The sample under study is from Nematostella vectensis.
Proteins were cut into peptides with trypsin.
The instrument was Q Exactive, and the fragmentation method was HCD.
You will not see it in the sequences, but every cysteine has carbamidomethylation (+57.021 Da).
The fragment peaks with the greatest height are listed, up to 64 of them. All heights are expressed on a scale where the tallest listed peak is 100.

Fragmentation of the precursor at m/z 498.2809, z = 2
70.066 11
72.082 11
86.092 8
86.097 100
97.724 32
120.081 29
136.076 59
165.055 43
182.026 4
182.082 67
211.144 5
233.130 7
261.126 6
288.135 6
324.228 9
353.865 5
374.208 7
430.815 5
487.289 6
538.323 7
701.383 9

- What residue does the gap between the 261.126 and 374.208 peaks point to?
  Gap: 113.082 | Match: leucine or isoleucine (L/I) | Residue mass: 113.084

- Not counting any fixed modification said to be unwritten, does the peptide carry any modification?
  None to report.

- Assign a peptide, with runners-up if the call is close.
  YPLLVDLY 0.99

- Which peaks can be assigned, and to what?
  imm. L/I at 86.10, y1 at 182.08, imm. Y at 136.08, imm. P at 70.07, imm. V at 72.08, b6 at 701.38, internal PLL at 324.23, internal PLLVD at 538.32, a2 at 233.13, b3 at 374.21, b4 at 487.29, b2 at 261.13, internal PL at 211.14